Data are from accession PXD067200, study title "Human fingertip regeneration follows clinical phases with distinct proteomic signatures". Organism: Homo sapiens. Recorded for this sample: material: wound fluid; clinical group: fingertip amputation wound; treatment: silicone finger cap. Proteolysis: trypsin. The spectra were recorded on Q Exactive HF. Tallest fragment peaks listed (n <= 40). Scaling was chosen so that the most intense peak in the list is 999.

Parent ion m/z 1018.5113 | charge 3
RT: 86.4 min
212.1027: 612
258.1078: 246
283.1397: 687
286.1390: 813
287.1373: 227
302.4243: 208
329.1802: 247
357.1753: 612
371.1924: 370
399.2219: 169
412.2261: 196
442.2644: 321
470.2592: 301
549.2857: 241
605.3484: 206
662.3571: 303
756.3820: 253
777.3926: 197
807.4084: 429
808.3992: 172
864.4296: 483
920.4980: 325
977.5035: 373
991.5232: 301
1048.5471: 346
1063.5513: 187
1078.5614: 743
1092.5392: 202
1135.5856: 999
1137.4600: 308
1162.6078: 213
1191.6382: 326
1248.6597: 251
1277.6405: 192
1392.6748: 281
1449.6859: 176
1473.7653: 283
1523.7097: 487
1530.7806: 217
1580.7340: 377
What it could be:
#1 VADALTNAVAHVDDMPNALSALSDLHAH(+57.02)K	65%
#2 VADALTNAVAHVDDMPNALSALSDLH(+57.02)AHK	5%
These differ only in where the modification sits.
Observed mass: 3052.512 Da
Marked peaks for the first candidate: 212.1027 -> internal-PN; 258.1078 -> internal-ADA; 283.1397 -> internal-PNA; 286.1390 -> b3; 329.1802 -> a4; 357.1753 -> b4; 371.1924 -> internal-ADAL; 412.2261 -> y3; 442.2644 -> a5; 470.2592 -> b5; 549.2857 -> y4; 662.3571 -> y5; 756.3820 -> b8; 777.3926 -> y6; 864.4296 -> y7; 977.5035 -> y8; 1048.5471 -> y9; 1063.5513 -> b11; 1135.5856 -> y10; 1162.6078 -> b12; 1248.6597 -> y11; 1277.6405 -> b13; 1392.6748 -> b14; 1523.7097 -> b15; 1530.7806 -> y14